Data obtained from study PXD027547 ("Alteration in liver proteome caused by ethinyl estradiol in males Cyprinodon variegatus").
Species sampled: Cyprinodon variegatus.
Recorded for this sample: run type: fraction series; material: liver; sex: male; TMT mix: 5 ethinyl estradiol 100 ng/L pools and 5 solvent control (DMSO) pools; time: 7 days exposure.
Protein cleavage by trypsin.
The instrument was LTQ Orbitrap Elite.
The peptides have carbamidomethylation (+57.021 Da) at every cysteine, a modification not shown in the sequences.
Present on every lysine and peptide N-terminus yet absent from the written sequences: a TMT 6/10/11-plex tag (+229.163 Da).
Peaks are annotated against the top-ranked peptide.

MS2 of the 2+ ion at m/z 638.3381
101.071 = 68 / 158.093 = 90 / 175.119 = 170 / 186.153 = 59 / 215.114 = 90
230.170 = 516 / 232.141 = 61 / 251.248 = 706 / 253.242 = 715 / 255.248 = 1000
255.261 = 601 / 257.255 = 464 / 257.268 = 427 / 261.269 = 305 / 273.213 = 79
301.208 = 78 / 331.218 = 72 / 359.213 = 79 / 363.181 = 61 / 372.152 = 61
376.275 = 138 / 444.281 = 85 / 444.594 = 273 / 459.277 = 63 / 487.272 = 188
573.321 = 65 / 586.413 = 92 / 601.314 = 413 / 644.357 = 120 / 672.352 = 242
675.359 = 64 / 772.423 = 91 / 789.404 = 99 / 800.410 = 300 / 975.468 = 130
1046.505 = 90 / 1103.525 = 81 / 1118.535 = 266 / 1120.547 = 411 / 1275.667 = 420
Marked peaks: whole tag (230.170), prec (1275.667), b4 (601.314), b6 (800.410), b5 (672.352), b3 (487.272), y1 (175.119), y9 (975.468), a5 (644.357), y7 (789.404), y2-NH3 (215.114), y1-NH3 (158.093), a1 (273.213), b1 (301.208), imm(Q) (101.071), a4 (573.321), y6 (675.359), a3 (459.277), int(GENA) (372.152), y3 (363.181), y2 (232.141)
Ranked matches: {"AGENAQLMGR": 0.99}
Chemical formula: C49[13C]4H91N16[15N]O17S; Monoisotopic mass: 1274.6604 Da; Precursor mass error: +1.0 ppm; Measured neutral mass: 1274.662 Da